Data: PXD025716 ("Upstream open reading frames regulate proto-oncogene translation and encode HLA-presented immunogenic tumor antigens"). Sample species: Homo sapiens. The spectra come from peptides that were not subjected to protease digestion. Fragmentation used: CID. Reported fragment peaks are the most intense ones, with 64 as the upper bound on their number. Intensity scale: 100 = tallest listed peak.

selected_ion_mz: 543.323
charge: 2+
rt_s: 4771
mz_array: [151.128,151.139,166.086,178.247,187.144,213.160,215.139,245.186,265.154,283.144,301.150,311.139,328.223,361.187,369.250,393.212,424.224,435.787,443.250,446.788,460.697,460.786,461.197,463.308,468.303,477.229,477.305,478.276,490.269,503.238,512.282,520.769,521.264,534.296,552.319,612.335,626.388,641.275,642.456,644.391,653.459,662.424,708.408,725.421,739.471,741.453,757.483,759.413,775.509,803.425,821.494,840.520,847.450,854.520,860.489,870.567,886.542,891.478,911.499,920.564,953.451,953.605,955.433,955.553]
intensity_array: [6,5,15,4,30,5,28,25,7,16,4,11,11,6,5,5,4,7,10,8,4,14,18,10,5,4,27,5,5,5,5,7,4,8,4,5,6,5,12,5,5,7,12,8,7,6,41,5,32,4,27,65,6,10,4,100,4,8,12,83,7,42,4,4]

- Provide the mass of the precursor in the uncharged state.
  It comes to 1084.631 Da, via (m/z − 1.00728) × 2.

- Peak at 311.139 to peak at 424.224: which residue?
  Observed 113.085, residue mass 113.084, matched to leucine or isoleucine (L/I).

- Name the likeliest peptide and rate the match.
  YFLKGVLVF
Confidence in the match: 99%

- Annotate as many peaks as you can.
  166.086: y1
265.154: y2
283.144: a2
311.139: b2
369.250: int(GVLV)
424.224: b3
460.786: b8^2
477.305: y4
552.319: b4
662.424: y6
708.408: b6
775.509: y7
821.494: b7
920.564: b8
Probable second peptide in the scan: TLLDGKLVLL (2+), giving b2 215.139, y2 245.186, b3 328.223, b4 443.250, y6 642.456, b7 741.453, y7 757.483, b8 840.520, y8 870.567, b9 953.605